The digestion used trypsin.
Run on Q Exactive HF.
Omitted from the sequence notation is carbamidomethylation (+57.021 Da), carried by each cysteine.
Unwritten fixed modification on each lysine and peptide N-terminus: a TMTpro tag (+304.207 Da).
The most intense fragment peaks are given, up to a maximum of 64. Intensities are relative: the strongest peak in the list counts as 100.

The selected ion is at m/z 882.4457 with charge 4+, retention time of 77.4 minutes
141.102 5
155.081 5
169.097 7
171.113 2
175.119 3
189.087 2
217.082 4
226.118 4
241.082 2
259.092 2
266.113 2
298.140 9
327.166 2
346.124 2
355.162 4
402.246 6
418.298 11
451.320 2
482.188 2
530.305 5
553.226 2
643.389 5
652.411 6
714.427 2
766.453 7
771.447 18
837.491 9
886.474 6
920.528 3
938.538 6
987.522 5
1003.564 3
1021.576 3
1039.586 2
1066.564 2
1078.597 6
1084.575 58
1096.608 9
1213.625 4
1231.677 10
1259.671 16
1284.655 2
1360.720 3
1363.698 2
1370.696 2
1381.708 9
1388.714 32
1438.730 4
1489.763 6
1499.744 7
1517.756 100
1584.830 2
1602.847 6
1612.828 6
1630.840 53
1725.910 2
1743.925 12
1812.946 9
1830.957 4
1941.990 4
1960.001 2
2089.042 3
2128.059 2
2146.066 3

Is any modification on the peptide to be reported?
Modifications to report: none.

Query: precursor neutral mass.
It is 3525.754 Da, since (m/z − 1.00728) × 4 gives that value.

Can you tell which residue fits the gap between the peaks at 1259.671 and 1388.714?
The residue matching the gap of 129.043 is glutamate (E), residue mass 129.043.

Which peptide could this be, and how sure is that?
- LPHNATTGYEELLSEEGPAEPTDGALQGGLR, 99%

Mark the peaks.
1517.756 (b11), 1084.575 (y11), 1630.840 (b12), 1388.714 (b10), 771.447 (y8), 1259.671 (b9), 1743.925 (b13), 418.298 (b1), 1231.677 (a9), 1812.946 (b14-H2O), 1096.608 (b8), 837.491 (b5), 298.140 (int PAE), 1381.708 (y14), 766.453 (b4), 169.097 (int PA), 1499.744 (b11-H2O), 886.474 (y9), 1602.847 (a12), 1489.763 (a11), 1612.828 (b12-H2O), 1078.597 (b8-H2O), 402.246 (y4), 652.411 (b3), 938.538 (b6), 987.522 (y10), 643.389 (y6), 141.102 (int PA-CO), 155.081 (int GP), 530.305 (y5), 1830.957 (b14), 1438.730 (y15), 355.162 (int EGPA), 1941.990 (b15-H2O), 226.118 (int GPA), 1213.625 (y12), 217.082 (int SE), 2146.066 (b17), 920.528 (b6-H2O), 1021.576 (b7-H2O), 175.119 (y1), 2089.042 (b16), 1360.720 (a10), 1370.696 (b10-H2O), 1039.586 (b7), 259.092 (int EE), 1066.564 (y11-H2O), 714.427 (y7), 171.113 (int GL), 2128.059 (b17-H2O), 1725.910 (b13-H2O), 241.082 (int EE-H2O), 1363.698 (y14-H2O), 346.124 (int SEE), 189.087 (int SE-CO), 1284.655 (y13), 1960.001 (b15)

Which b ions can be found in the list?
b1, b3, b4, b5, b6, b7, b8, b9, b10, b11, b12, b13, b14, b15, b16 and b17.

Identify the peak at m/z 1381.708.
Ion: y14. m/z: 1381.708. Corresponds to the last 14 residues (PAEPTDGALQGGLR), charge 1+.